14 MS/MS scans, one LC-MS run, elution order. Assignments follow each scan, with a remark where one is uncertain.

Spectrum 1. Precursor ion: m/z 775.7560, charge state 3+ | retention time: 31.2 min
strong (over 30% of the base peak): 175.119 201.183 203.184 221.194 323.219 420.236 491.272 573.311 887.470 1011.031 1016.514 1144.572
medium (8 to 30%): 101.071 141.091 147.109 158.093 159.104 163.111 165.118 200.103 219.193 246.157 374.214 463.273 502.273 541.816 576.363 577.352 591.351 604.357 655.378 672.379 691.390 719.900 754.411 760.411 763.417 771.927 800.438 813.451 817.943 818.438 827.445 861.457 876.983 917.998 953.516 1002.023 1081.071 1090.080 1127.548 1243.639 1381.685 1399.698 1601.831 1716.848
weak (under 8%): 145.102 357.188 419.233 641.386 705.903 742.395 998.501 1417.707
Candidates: no peptide assigned

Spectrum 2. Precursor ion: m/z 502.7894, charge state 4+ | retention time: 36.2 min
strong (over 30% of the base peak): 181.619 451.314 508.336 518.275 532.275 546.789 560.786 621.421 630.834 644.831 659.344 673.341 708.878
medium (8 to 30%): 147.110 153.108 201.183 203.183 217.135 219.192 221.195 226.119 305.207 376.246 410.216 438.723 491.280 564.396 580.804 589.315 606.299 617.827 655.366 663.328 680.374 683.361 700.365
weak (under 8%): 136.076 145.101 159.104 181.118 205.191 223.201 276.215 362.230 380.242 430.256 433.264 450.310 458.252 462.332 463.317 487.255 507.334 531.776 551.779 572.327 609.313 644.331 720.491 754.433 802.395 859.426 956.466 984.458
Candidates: unassigned

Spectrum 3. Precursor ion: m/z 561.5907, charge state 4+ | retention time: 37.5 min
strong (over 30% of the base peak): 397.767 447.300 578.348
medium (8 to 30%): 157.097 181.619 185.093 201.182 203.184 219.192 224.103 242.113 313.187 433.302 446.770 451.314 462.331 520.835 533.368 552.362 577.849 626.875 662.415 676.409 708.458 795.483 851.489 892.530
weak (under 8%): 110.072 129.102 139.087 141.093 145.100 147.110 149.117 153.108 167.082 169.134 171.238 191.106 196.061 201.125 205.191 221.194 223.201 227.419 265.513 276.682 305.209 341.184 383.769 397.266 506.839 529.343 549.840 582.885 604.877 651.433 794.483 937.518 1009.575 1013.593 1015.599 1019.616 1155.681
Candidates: no reliable match

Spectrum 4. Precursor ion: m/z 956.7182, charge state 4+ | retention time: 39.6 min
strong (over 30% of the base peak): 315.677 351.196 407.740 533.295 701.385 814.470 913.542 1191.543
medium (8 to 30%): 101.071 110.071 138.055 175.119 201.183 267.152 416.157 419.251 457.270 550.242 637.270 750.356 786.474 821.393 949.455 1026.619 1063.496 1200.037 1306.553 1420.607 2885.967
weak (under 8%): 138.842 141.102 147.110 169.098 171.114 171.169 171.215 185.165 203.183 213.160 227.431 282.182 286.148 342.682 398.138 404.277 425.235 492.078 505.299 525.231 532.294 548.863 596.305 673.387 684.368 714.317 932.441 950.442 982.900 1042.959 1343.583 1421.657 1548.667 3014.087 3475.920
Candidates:
* (+304.21)-NNPAIVIIGNN(+0.98)GQIHYDHQNDGANQALSSC(+57.02)QR - 45%
* (+304.21)-NNPAIVIIGNNGQIHYDHQNDGANQALSSC(+57.02)QR picked at isotope +1 - 40%
* something else - 15%
Fragment assignments (best match): {"101.071": "immonium Q", "110.071": "immonium H", "141.102": "int. PA-CO", "169.098": "int. PA", "171.114": "int. IG", "175.119": "y1+", "185.165": "int. IV-CO", "213.160": "int. IV", "282.182": "int. PAI", "286.148": "y2-NH3+", "416.157": "int. HYD", "419.251": "b1+", "505.299": "a2+", "533.295": "b2+", "550.242": "y4+", "637.270": "y5+", "673.387": "a4+", "684.368": "b4-NH3+", "701.385": "b4+", "750.356": "y6+", "786.474": "a5+", "814.470": "b5+", "821.393": "y7+", "913.542": "b6+", "932.441": "y8-NH3+", "949.455": "y8+", "1026.619": "b7+", "1063.496": "y9+", "1191.543": "y11+", "1200.037": "y21++", "1420.607": "y13+", "1548.667": "y14+"}

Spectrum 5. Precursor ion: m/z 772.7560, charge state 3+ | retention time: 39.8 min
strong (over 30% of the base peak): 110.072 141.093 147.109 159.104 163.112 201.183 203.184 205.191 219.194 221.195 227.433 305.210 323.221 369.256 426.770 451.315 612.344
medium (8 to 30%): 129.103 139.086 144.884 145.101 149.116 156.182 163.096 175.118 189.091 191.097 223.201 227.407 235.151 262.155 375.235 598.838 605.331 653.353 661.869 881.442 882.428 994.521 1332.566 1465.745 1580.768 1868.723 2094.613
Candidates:
* (+304.21)-K(+304.21)N(+0.98)GEGQVLFETEISR - 99%
Molecular formula: C87[13C]14H166N26[15N]2O33
Calculated mass: 2315.2582 Da
Mass error: -5.2 ppm
Fragment assignments: {"175.118": "y1+", "262.155": "y2+", "305.210": "whole tag", "369.256": "b1++", "375.235": "y3+", "426.770": "b2++", "605.331": "y5+", "612.344": "b6++", "661.869": "b7++", "881.442": "y7+", "994.521": "y8+"}

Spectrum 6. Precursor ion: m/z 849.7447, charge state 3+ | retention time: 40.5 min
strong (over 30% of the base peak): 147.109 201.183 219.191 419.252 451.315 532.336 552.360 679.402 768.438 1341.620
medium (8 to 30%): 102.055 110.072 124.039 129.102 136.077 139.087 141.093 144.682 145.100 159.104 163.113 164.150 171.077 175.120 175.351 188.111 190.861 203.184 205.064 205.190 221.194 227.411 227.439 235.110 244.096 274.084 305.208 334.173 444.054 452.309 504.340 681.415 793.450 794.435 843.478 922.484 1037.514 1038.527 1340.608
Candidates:
* (+304.21)-NIFNEDTSDFSGM(+15.99)SETK(+304.21) picked at isotope +1 - 99%
Molecular formula: C94[13C]14H168N26[15N]2O40S
Calculated mass: 2545.2104 Da
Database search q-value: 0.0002
Fragment assignments: {"102.055": "immonium E", "205.064": "int. GM(+15.99)", "305.208": "whole tag", "419.252": "b1+", "451.315": "y1+", "504.340": "a2+", "532.336": "b2+", "552.360": "y2+", "679.402": "b3+", "681.415": "y3+", "768.438": "y4+", "793.450": "b4+", "922.484": "b5+", "1037.514": "b6+", "1340.608": "b9+", "1341.620": "b9+ isotope"}

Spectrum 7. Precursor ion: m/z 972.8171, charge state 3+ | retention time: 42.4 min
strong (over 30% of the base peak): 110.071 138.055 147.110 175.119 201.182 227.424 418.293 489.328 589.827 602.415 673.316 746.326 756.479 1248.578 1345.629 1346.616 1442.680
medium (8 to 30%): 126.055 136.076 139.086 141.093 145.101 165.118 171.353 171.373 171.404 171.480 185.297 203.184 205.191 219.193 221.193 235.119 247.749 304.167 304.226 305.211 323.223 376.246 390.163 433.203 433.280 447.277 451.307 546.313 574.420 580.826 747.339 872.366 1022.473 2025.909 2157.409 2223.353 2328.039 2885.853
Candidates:
* (+304.21)-LALPGHSESYNPPPEYLPSEEER picked at isotope +1 - 98%
Molecular formula: C123[13C]7H195N32[15N]O43
Calculated mass: 2914.4292 Da
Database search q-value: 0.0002
Source protein: Ribosome biogenesis protein BOP1 (BOP1, A0A8C2RLL4)
Fragment assignments: {"110.071": "immonium H", "136.076": "immonium Y", "175.119": "y1+", "304.167": "y2+", "305.211": "whole tag", "390.163": "int. PEY", "418.293": "b1+", "433.203": "y3+", "447.277": "b6++", "489.328": "b2+", "546.313": "b8-H2O++", "574.420": "a3+", "589.827": "b9-H2O++", "602.415": "b3+", "673.316": "y11++", "746.326": "y6+", "756.479": "b5+", "1022.473": "y8+", "1248.578": "y10+", "1345.629": "y11+", "1442.680": "y12+"}

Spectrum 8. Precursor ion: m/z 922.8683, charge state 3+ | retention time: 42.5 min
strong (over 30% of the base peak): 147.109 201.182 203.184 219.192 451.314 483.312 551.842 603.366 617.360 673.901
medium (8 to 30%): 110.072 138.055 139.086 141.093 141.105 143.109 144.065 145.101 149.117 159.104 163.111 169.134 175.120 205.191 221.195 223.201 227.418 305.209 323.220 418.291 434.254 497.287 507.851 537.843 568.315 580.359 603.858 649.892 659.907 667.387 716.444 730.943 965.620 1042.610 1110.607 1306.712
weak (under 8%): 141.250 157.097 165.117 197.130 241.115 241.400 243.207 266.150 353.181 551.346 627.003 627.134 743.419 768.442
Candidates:
* (+304.21)-LK(+304.21)DHMLIPVSNSELEK(+304.21) picked at isotope +1 - 99%
Molecular formula: C102[13C]21H209N30[15N]3O35S
Calculated mass: 2764.5925 Da
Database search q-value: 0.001
Source protein: Dimethylarginine dimethylaminohydrolase 1 (DDAH1, A0A452FZF8)
Fragment assignments: {"110.072": "immonium H", "305.209": "whole tag", "418.291": "b1+", "451.314": "y1+", "483.312": "b3++", "551.842": "b4++", "580.359": "y2+", "617.360": "b5++", "673.901": "b6++", "965.620": "b3+", "1110.607": "y7+", "1306.712": "y9+"}

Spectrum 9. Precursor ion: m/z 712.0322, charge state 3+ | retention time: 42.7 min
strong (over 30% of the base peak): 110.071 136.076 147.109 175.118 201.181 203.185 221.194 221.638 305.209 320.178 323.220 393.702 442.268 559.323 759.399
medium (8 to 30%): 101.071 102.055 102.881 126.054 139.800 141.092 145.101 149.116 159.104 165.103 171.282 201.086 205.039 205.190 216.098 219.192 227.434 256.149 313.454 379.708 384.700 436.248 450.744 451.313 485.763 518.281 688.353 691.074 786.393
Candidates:
* (+304.21)-HSQEIAEFQAELAEAR picked at isotope +1 - 70%
* something else - 30%
Fragment assignments: {"101.071": "immonium Q", "102.055": "immonium E", "110.071": "immonium H", "175.118": "y1+", "201.086": "int. AE", "216.098": "int. SQ", "221.638": "b1++", "256.149": "b2-H2O++", "305.209": "whole tag", "320.178": "b3-H2O++", "384.700": "b4-H2O++", "393.702": "b4++", "442.268": "b1+", "485.763": "b6++", "559.323": "y5+", "688.353": "y6+", "759.399": "y7+", "786.393": "b4+"}

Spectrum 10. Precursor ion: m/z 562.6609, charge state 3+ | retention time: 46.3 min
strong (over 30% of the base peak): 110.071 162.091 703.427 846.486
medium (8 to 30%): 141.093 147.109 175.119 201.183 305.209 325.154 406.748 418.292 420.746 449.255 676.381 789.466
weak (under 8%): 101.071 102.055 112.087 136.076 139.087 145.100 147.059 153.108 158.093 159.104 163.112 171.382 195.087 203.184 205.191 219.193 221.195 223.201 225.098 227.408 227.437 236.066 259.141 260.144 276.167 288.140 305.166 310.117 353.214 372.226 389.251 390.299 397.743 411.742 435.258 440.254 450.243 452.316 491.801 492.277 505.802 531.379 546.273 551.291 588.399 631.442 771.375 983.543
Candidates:
* (+304.21)-ILGDHGLIC(+71.04)ITR - 75%
* something else - 25%
Fragment assignments: {"110.071": "immonium H", "112.087": "immonium R-NH3", "158.093": "y1-NH3+", "175.119": "y1+", "195.087": "int. HG", "259.141": "y2-NH3+", "260.144": "int. IC(+71.04)-CO", "276.167": "y2+", "288.140": "int. IC(+71.04)", "310.117": "int. GDH", "372.226": "y3-NH3+", "389.251": "y3+", "390.299": "a1+", "411.742": "b5-H2O++", "418.292": "b1+", "420.746": "b5++", "440.254": "b6-H2O++", "449.255": "b6++", "492.277": "y8++", "505.802": "b7++", "531.379": "b2+", "546.273": "y4-NH3+", "588.399": "b3+", "676.381": "y5+", "703.427": "b4+", "789.466": "y6+", "846.486": "y7+", "983.543": "y8+"}

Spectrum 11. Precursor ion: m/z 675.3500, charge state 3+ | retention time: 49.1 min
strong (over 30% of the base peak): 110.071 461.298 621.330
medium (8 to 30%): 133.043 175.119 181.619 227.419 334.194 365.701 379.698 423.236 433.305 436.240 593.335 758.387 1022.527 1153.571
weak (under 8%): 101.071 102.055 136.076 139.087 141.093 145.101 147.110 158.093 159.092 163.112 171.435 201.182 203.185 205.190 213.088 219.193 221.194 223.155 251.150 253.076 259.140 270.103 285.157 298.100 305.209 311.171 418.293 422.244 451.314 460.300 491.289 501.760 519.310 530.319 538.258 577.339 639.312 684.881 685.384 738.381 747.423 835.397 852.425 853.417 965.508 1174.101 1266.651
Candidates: not identified

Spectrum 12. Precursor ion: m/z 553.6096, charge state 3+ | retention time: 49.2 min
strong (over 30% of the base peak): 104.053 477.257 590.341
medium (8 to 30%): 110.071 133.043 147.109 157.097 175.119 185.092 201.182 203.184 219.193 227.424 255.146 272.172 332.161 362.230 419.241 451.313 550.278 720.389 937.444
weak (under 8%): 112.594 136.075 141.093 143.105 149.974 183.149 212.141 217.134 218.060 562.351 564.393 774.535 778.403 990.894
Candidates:
* (+304.21)-GDIMGC(+57.02)GIMFPR picked at isotope +1 - 99%
Molecular formula: C64[13C]7H116N19[15N]O19S3
Calculated mass: 1656.8093 Da
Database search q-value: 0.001
Source protein: SPRY domain containing 3 (SPRYD3, A0A8C2RKW3)
Fragment assignments: {"104.053": "immonium M", "133.043": "immonium C(cam)", "175.119": "y1+", "218.060": "int. GC(+57.02)", "255.146": "y2-NH3+", "272.172": "y2+", "362.230": "b1+", "419.241": "y3+", "477.257": "b2+", "550.278": "y4+", "562.351": "a3+", "590.341": "b3+", "720.389": "y6+", "778.403": "b5+", "937.444": "y8+"}

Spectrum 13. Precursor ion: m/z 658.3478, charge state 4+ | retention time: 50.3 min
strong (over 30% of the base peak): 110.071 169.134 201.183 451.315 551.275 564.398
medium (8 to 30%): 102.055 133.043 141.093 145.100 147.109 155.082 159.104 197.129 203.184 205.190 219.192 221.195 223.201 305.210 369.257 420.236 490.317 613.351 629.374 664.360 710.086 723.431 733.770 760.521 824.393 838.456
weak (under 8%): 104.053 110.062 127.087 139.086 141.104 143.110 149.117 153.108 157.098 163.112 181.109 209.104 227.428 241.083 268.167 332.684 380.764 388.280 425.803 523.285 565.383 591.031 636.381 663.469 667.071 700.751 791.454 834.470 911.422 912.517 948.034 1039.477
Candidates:
* (+304.21)-DMLC(+57.02)SQEETFGPVAPVIK(+304.21) picked at isotope +1 - 98%
Molecular formula: C102[13C]14H189N27[15N]2O35S2
Calculated mass: 2628.3753 Da
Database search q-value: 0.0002
Fragment assignments: {"102.055": "immonium E", "104.053": "immonium M", "133.043": "immonium C(cam)", "305.210": "whole tag", "380.764": "y4++", "420.236": "b1+", "451.315": "y1+", "523.285": "a2+", "551.275": "b2+", "564.398": "y2+", "663.469": "y3+", "664.360": "b3+", "760.521": "y4+", "824.393": "b4+", "911.422": "b5+", "1039.477": "b6+"}

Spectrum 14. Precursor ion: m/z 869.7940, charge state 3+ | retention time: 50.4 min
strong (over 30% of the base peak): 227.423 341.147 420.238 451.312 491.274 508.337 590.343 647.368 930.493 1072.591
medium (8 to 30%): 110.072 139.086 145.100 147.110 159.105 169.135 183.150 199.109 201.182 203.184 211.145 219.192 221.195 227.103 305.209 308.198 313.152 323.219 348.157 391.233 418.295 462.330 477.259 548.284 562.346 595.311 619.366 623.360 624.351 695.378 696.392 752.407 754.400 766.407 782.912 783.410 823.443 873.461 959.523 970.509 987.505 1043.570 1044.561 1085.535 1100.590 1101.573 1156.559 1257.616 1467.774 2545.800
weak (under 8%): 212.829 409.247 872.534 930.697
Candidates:
* (+304.21)-DAVPENLPPLTADFAED(+57.02)K(+304.21) - 85%
* something else - 15%
Molecular formula: C102[13C]14H183N27[15N]2O38
Calculated mass: 2606.3689 Da
Mass error: -3.4 ppm
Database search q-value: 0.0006
Fragment assignments: {"305.209": "whole tag", "308.198": "int. LPP", "341.147": "int. PEN", "420.238": "b1+", "451.312": "y1+", "491.274": "b2+", "562.346": "a3+", "590.343": "b3+", "623.360": "y2+", "752.407": "y3+", "782.912": "y11++", "783.410": "y11++ isotope", "823.443": "y4+", "930.493": "b6+", "970.509": "y5+", "1043.570": "b7+", "1085.535": "y6+", "1156.559": "y7+", "1257.616": "y8+", "1467.774": "y10+"}

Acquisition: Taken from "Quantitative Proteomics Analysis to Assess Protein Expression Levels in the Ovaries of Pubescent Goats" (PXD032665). Sample species: Capra hircus. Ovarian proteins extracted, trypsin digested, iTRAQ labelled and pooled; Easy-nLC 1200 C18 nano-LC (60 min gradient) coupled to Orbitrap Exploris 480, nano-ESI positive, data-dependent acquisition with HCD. Recorded for this sample: strain: Anhui white goat; material: ovary; itraq mix: prepubertal and pubertal ovaries. Proteins were proteolysed with trypsin.